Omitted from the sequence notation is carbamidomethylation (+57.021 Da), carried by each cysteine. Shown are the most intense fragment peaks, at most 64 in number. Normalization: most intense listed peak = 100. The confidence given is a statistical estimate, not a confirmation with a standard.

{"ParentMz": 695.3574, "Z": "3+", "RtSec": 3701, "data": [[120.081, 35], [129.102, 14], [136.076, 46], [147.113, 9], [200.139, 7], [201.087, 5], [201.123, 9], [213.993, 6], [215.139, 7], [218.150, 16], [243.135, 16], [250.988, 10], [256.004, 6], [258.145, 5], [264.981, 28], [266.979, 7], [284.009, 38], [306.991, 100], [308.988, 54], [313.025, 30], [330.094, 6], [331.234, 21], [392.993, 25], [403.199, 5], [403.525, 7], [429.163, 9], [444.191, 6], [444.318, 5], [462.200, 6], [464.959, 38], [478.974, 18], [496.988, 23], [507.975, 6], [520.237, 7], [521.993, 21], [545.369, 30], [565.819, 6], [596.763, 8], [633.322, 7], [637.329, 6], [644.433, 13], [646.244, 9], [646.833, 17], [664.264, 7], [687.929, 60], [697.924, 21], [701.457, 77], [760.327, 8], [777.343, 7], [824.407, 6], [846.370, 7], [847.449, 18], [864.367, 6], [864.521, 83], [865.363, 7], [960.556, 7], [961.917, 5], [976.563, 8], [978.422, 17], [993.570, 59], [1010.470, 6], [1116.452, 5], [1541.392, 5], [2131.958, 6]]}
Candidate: EAFNSDLSNIEYGVTILAK (prob. 99%)
PTMs: none
Chemical formula: C93H146N22O32
Precursor mass error: +1.4 ppm
Explained intensity: 46%
Backbone bonds with an ion: 15 of 18
Measured neutral mass: 2083.050 Da
Order taken from the database: E1-A2, F3-N4, S5-D6
What each peak is: imm. F (120.081), y1-18 (129.102), imm. Y (136.076), y1 (147.113), y2-18 (200.139), b2 (201.087), y2-17 (201.123), internal TI (215.139), y2 (218.150), internal IE (243.135), internal GVT (258.145), y3 (331.234), b4-18 (444.191), y4 (444.318), b4 (462.200), internal NIEY (520.237), y5 (545.369), y6 (644.433), b6-18 (646.244), b6 (664.264), y7 (701.457), b7-17 (760.327), b7 (777.343), b8-18 (846.370), b8 (864.367), y8 (864.521), b9 (978.422), y9 (993.570)

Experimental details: The sample was sourced from Homo sapiens. Digestion was done with trypsin. The fragmentation method was HCD.